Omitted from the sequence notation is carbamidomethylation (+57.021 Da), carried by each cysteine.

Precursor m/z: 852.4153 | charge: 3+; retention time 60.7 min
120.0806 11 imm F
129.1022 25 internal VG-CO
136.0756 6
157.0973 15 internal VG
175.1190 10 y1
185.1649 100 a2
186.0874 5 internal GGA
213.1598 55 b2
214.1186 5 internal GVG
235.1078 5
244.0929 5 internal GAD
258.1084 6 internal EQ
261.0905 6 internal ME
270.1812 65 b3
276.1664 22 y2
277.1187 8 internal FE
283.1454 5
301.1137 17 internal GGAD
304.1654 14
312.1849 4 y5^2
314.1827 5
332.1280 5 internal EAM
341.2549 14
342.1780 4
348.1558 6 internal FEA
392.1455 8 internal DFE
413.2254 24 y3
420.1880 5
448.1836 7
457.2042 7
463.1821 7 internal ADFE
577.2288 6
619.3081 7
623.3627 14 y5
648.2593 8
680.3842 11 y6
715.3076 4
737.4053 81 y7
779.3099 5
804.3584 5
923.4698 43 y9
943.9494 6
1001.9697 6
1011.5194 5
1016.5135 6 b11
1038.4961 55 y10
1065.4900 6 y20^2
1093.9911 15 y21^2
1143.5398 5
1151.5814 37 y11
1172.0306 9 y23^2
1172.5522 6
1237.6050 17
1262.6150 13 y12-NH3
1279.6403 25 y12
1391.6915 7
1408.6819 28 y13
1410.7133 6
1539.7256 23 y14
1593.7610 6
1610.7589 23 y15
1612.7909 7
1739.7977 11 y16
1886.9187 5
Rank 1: IVGVGGADFEAMEQLDADGGPLHTR (0.99)
Modified residues: none; Chemical formula: C109H171N31O38S; Monoisotopic mass: 2554.2122 Da; Error: +4.6 ppm; Source protein: Copine-1 (CPNE1, Q99829); Position in protein: 447-471; Order not shown by the fragments: I1-V2, G6-F9, A17-D18, P21-L22

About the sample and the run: Species: Homo sapiens. Sample conditions: clinical group: histologically normal; time: adult; material: monocytes; extract: basic reversed-phase peptide fractionation; method: basic reversed-phase fractionation, LTQ Orbitrap Elite; fraction: 11. How were the ions fragmented? By HCD.